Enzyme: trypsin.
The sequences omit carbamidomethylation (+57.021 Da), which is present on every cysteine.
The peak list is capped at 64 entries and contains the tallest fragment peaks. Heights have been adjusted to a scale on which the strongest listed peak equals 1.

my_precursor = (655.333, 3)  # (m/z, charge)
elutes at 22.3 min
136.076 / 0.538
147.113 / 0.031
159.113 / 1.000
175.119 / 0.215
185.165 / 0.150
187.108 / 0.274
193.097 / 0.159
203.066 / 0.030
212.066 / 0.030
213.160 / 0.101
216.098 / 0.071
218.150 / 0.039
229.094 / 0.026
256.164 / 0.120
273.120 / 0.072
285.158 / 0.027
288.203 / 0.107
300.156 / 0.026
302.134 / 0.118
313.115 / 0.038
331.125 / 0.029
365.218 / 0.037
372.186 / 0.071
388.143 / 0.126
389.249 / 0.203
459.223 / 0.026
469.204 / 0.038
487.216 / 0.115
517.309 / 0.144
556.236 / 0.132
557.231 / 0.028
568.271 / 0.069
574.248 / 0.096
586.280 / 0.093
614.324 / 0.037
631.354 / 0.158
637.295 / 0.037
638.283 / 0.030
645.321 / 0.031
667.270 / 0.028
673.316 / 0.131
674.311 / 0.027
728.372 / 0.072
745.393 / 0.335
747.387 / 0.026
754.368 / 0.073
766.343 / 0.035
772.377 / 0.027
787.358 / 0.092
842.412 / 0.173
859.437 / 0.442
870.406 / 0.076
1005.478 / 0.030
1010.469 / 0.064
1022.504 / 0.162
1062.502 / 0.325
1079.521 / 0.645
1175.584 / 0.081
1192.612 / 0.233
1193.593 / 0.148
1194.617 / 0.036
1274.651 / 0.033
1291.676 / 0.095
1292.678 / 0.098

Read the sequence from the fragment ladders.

The precursor at m/z 655.333, charge 3+, has a neutral mass of 1962.977 Da.

The y series is read from the C-terminus and starts from water plus a proton (19.018):
y1 175.119: +156.101 = R
y2 288.203: +113.084 = L/I
y3 389.249: +101.046 = T
y4 517.309: +128.060 = Q
y5 631.354: +114.045 = N
y6 745.393: +114.039 = N
y7 859.437: +114.044 = N
y8 1022.504: +163.067 = Y
y9 1079.521: +57.017 = G
y10 1192.612: +113.091 = L/I
y11 1291.676: +99.064 = V
How far from the last y ion to MH+? 672.31 = a gap of unknown composition

The b ladder begins at 1.007 (a proton) and is read from the N-terminus:
b2 187.108: +186.101 = perhaps S + V (order unknown)
b3 302.134: +115.026 = D
b 574.248: +272.114 = a gap of unknown composition
b 673.316: +99.068 = V
b 772.377: +99.061 = V

These steps get as far as [186.101 Da]D[272.114 Da]VVLGYNNNQTLR, leaving the gaps open. L is written for L/I.

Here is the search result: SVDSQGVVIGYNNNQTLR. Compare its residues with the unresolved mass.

SV weighs 186.100, for the gap of 186.101.
SQG weighs 272.112, for the gap of 272.114.
Calculated mass 1962.976 Da; observed 1962.977 Da.

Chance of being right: 99%
Matched peaks:
175.119,y1
288.203,y2
389.249,y3
517.309,y4
631.354,y5
745.393,y6
859.437,y7
1022.504,y8
1079.521,y9
1192.612,y10
1291.676,y11
187.108,b2
302.134,b3
574.248,b6
673.316,b7
772.377,b8
614.324,y5-NH3
728.372,y6-NH3
842.412,y7-NH3
1005.478,y8-NH3
1062.502,y9-NH3
1175.584,y10-NH3
1274.651,y11-NH3
556.236,b6-H2O
754.368,b8-H2O
159.113,a2
645.321,a7
185.165,int. VI-CO
203.066,int. DS
213.160,int. VI
216.098,int. SQ
229.094,int. NN
256.164,int. GVV
273.120,int. SQG
285.158,int. QGV
313.115,int. DSQ-H2O
331.125,int. DSQ
372.186,int. SQGV
388.143,int. DSQG
136.076,immonium Y
1292.678,y11 M+1